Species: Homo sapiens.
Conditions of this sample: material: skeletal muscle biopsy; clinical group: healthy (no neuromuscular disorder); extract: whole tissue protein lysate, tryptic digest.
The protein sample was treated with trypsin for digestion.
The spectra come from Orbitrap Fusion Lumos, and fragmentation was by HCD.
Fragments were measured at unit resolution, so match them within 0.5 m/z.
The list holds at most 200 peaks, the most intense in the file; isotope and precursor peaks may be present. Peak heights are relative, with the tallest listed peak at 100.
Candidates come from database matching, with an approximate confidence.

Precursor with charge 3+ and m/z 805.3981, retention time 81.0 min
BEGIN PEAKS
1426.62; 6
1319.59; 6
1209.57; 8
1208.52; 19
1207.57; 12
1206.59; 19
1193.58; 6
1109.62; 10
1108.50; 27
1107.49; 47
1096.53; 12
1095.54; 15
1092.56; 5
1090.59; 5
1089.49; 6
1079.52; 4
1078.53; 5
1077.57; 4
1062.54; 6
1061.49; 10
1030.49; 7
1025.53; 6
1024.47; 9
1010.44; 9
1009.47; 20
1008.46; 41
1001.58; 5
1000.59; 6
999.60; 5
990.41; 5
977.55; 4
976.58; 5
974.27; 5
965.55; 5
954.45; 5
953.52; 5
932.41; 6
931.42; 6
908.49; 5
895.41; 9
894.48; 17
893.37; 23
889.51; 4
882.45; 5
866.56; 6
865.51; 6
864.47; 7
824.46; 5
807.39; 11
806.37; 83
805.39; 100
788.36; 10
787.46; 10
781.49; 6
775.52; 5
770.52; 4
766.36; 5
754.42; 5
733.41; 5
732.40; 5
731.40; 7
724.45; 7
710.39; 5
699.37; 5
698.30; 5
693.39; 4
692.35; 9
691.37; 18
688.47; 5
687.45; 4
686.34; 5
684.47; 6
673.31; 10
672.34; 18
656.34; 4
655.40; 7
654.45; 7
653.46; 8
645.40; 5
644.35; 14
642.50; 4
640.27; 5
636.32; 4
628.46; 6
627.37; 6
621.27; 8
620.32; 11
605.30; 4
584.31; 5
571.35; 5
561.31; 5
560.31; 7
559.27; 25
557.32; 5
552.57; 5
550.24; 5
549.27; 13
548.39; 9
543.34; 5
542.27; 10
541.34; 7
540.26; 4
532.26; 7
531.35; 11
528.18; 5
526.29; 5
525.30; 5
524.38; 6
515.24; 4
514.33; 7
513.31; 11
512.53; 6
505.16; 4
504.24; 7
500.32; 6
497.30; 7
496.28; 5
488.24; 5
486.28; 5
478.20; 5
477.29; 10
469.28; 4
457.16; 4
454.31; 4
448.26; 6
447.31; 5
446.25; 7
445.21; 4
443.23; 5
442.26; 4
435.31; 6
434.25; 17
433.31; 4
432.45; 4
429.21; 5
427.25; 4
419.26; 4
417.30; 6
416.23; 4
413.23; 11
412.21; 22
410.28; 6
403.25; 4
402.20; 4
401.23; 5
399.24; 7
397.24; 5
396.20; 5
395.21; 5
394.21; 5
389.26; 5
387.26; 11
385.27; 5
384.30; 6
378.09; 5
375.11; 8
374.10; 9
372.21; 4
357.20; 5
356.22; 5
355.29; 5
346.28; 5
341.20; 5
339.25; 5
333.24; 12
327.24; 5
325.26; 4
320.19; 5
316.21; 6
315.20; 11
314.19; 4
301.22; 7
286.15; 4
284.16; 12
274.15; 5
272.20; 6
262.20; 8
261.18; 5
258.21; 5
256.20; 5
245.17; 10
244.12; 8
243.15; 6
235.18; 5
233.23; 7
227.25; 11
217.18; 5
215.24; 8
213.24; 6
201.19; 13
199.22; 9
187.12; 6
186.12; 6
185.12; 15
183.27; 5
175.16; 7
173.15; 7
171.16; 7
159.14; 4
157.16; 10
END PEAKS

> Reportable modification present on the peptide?
Negative.

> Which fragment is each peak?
[(175.16, "y1 +R"), (262.20, "y2 +S"), (333.24, "y3 +A"), (434.25, "y4 +T"), (549.27, "y5 +D"), (620.32, "y6 +A"), (691.37, "y7 +A"), (893.37, "y9 +SD"), (1008.46, "y10 +D"), (1107.49, "y11 +V"), (1206.59, "y12 +V"), (1319.59, "y13 +L"), (731.40, "y15^2 +AA"), (201.19, "b2 +AE"), (412.21, "b4 +NP"), (724.45, "b8"), (882.45, "b10 +SA"), (953.52, "b11 +A"), (1024.47, "b12 +A"), (1095.54, "b13 +A"), (548.39, "b13^2"), (1208.52, "b14 +L"), (157.16, "y1-H2O"), (1089.49, "y11-H2O"), (394.21, "b4-H2O"), (636.32, "b7-NH3"), (864.47, "b10-H2O"), (173.15, "a2"), (315.20, "b3 or y3-H2O"), (435.31, "y4 iso1"), (550.24, "y5 iso1"), (692.35, "y7 iso1"), (1009.47, "y10 iso1"), (1025.53, "b12 iso1"), (1090.59, "y11-H2O iso1"), (1096.53, "b13 iso1"), (1108.50, "y11 iso1"), (1207.57, "y12 iso1"), (1209.57, "b14 iso1")]

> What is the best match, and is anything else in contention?
* AENPLGAASAAAALVVDSDAADTASR, 99%